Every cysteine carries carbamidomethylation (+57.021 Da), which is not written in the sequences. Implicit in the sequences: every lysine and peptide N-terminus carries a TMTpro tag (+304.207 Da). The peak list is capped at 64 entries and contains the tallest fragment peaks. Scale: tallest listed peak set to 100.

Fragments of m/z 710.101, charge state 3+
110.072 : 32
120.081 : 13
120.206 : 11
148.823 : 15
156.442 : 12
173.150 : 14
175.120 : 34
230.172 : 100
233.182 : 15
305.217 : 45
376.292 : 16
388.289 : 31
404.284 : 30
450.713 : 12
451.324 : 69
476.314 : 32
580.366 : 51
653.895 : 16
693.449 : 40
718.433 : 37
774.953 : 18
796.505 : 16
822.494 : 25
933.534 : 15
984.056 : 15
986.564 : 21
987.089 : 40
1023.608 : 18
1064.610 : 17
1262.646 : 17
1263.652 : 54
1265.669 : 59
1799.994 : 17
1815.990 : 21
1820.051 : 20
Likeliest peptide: VKDLNQEIEK, firm, 99%
Mods: only the fixed ones; Monoisotopic mass: 2127.2721 Da; Intensity explained: 41%; Backbone bonds with an ion: 7 of 9; Species: Mus musculus; Observed mass: 2127.281 Da; Stretches of unproven order: K2-D3, N5-Q6
Peaks accounted for: 451.324 y1 | 580.366 y2 | 305.217 tag ion | 693.449 y3 | 718.433 b7^2 | 476.314 b3^2 | 404.284 b1 | 822.494 y4 | 774.953 b8^2 | 1064.610 y6 | 653.895 b6^2 | 376.292 a1 | 933.534 y5-NH3

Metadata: Sample from Mus musculus. Recorded for this sample: material: medial prefrontal cortex. The protease used was trypsin. Instrument for these spectra: Orbitrap Fusion Lumos.